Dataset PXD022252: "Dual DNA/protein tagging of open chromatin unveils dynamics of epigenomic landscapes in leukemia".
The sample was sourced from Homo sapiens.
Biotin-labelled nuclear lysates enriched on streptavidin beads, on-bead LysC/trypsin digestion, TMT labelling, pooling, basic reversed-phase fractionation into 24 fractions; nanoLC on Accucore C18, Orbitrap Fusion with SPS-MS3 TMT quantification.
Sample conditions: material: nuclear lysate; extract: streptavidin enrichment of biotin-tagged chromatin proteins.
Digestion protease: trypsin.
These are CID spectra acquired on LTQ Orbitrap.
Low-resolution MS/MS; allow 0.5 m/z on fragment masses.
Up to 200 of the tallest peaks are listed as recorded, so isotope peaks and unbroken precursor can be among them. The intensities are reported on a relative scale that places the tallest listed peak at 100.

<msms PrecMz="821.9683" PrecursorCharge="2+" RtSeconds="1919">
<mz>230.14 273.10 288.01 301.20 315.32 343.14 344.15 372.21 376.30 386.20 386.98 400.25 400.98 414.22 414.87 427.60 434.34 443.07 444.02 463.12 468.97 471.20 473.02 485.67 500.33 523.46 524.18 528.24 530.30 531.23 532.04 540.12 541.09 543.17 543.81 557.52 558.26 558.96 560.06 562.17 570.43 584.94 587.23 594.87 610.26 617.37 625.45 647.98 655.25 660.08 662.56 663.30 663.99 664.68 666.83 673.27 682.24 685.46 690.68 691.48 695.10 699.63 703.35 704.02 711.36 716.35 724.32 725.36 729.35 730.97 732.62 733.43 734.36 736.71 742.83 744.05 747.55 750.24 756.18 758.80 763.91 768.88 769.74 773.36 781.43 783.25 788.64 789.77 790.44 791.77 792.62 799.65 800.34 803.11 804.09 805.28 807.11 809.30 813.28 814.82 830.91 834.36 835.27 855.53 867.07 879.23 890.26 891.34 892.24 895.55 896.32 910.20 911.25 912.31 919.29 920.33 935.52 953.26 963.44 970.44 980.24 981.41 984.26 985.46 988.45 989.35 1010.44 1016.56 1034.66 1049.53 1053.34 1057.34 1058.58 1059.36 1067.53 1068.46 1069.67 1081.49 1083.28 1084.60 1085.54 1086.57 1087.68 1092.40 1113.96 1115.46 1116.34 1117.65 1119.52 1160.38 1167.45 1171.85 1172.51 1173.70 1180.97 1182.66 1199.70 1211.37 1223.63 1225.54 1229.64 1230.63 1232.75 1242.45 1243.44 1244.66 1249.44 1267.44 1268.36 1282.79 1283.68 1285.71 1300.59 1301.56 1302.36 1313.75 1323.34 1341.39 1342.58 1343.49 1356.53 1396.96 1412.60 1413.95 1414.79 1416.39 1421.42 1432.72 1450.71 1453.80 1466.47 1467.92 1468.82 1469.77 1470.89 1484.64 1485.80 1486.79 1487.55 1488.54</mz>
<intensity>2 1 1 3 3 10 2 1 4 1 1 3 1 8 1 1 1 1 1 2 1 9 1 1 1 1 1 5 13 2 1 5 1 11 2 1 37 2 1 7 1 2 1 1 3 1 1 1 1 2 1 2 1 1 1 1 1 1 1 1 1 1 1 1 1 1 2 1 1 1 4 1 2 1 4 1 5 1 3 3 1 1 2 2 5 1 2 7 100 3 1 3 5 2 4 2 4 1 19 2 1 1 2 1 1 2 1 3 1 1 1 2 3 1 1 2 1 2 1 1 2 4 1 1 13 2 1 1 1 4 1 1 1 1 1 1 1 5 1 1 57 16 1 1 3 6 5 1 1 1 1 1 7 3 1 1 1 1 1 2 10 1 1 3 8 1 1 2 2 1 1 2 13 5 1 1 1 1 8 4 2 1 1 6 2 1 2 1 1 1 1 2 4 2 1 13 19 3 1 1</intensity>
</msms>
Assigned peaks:
376.30  y1
562.17  y2
891.34  y6
988.45  y7
1085.54  y8
543.17  y8(2+)
1172.51  y9
1229.64  y10
1300.59  y11
343.14  b1
414.22  b2
471.20  b3
558.26  b4
1081.49  b10
1267.44  b11
315.32  a1
530.30  a4
781.43  a7
892.24  y6+i
989.35  y7+i
1086.57  y8+i
1173.70  y9+i
1230.63  y10+i
1268.36  b11+i
1301.56  y11+i
Best match: (+229.16)-LAGSPPGSGQWK(+229.16)
Certainty: almost certain, 99%
Modifications: a TMT 6/10/11-plex tag on the N-terminus and a TMT 6/10/11-plex tag on K12
Molecular formula: C69[13C]8H121N17[15N]2O20
Intensity explained: 36%
Bond coverage: 8 of 11
Protein: Taperin (TPRN, Q4KMQ1)
Position in protein: 238-249
Species: Homo sapiens
Neutral mass: 1641.922 Da